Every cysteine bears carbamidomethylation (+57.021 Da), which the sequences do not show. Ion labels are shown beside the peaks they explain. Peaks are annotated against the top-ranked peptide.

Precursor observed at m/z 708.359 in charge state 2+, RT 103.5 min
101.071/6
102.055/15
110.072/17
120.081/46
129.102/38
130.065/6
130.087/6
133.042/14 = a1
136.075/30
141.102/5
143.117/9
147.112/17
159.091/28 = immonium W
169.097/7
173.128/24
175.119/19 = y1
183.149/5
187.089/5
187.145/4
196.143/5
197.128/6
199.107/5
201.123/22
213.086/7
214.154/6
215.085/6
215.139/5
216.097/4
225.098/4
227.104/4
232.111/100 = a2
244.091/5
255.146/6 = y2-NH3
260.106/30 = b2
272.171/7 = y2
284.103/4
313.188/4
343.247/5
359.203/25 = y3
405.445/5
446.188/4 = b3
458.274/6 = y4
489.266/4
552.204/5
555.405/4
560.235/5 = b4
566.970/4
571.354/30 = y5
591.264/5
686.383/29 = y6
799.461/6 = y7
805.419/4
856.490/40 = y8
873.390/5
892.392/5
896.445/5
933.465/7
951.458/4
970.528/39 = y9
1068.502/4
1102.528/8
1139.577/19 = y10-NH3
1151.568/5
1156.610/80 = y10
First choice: CVWNGIDLVSPR
Certainty: 99%
From protein: SRCR domain-containing protein (MEDL_37353, A0A8S3SWP0)
Organism: Mytilus edulis

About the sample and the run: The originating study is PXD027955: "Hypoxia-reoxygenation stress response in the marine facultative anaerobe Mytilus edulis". The sample under study is from Mytilus edulis. Recorded for this sample: material: digestive gland mitochondria; extract: phosphoprotein enrichment; treatment: normoxic control. Proteins were proteolysed with trypsin. Mass spectrometer used: Q Exactive.